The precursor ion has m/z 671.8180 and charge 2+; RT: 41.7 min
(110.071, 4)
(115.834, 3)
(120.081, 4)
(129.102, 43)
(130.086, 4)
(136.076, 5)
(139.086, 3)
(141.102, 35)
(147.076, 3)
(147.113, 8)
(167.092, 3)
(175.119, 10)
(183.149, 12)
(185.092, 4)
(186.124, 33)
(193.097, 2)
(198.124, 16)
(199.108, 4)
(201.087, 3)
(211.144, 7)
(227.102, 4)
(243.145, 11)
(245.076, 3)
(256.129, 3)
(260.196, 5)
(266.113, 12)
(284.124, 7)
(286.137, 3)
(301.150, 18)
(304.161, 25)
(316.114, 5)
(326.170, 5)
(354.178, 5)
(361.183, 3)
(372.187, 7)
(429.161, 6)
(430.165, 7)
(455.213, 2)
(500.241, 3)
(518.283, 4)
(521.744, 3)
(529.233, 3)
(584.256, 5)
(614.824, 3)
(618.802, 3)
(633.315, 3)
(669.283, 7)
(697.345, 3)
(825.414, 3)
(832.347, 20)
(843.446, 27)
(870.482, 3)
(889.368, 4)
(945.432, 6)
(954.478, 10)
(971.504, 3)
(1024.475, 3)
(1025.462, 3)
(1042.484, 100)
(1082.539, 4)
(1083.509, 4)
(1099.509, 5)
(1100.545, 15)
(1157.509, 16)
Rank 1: (+57.02)-KDPIYSYDER
Posterior probability: 60%
Lower-ranked matches: K(+57.02)DPIYSYDER 30%
Same sequence; the site is what is uncertain.
Taxon: Bos taurus
Precursor neutral mass: 1341.621 Da
Peak annotations (best match): 1042.484 -> y8 | 186.124 -> b1 | 304.161 -> y2 | 832.347 -> y6 | 301.150 -> b2 | 1157.509 -> y9 | 183.149 -> PI-CO internal | 175.119 -> y1 | 284.124 -> b2-NH3 | 211.144 -> PI internal | 669.283 -> y5 | 372.187 -> b6-H2O²⁺ | 945.432 -> y7 | 136.076 -> imm Y | 326.170 -> DPI internal | 1024.475 -> y8-H2O | 521.744 -> y8²⁺ | 245.076 -> DE internal | 1025.462 -> y8-NH3

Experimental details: organism=Bos taurus. Rod outer segments in LiP buffer, calmodulin titration, 5 min proteinase K or water, boiled, deoxycholate, TCEP/iodoacetamide, trypsin/Lys-C, C18 cleanup; Easy-nLC 1200 C18 120 min gradient, Orbitrap Exploris 480, 41-window DIA; pooled DDA for library. Experimental condition: material: rod outer segment membranes. The protease here was trypsin. Fragmentation by HCD; spectra measured on Orbitrap Exploris 480.